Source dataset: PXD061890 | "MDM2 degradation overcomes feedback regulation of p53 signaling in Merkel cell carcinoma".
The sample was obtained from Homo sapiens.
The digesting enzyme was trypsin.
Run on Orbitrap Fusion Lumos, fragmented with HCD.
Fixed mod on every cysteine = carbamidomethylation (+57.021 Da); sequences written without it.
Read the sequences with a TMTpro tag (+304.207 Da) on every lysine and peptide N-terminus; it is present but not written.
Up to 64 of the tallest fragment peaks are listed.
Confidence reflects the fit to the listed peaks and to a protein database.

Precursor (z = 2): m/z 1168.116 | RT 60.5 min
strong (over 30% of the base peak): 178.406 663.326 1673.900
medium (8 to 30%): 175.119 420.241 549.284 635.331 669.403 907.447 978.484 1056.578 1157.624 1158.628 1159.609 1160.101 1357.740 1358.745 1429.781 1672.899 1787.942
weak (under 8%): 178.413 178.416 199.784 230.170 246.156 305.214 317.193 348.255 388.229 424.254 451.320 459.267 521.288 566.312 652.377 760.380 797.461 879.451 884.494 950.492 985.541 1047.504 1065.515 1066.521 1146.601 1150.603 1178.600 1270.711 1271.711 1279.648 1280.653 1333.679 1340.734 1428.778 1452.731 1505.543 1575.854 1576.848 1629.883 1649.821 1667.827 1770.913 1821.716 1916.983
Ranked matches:
#1 DENPFASLTATSQPIAAAAR - very strong
Modifications: only the fixed ones
Monoisotopic mass: 2334.2140 Da
Share of listed intensity explained: 58%
Protein match: Ubiquitin conjugation factor E4 B (UBE4B, O95155)
Position in protein: 218-237
Observed mass: 2334.217 Da
Order taken from the database: P14-I15
Peak assignments: 175.119 (y1); 246.156 (y2); 305.214 (intact tag); 317.193 (y3); 388.229 (y4); 420.241 (b1); 424.254 (int PIAAA); 459.267 (y5); 521.288 (a2); 549.284 (b2); 635.331 (a3); 652.377 (y7-NH3); 663.326 (b3); 669.403 (y7); 760.380 (b4); 797.461 (y8); 879.451 (a5); 884.494 (y9); 907.447 (b5); 950.492 (a6); 978.484 (b6); 985.541 (y10); 1047.504 (b7-H2O); 1056.578 (y11); 1065.515 (b7); 1066.521 (b7 isotope); 1150.603 (a8); 1157.624 (y12); 1158.628 (y12 isotope); 1159.609 (prec-NH3++); 1160.101 (prec-NH3++ isotope); 1178.600 (b8); 1270.711 (y13); 1271.711 (y13 isotope); 1279.648 (b9); 1280.653 (b9 isotope); 1357.740 (y14); 1428.778 (y15); 1575.854 (y16); 1672.899 (y17)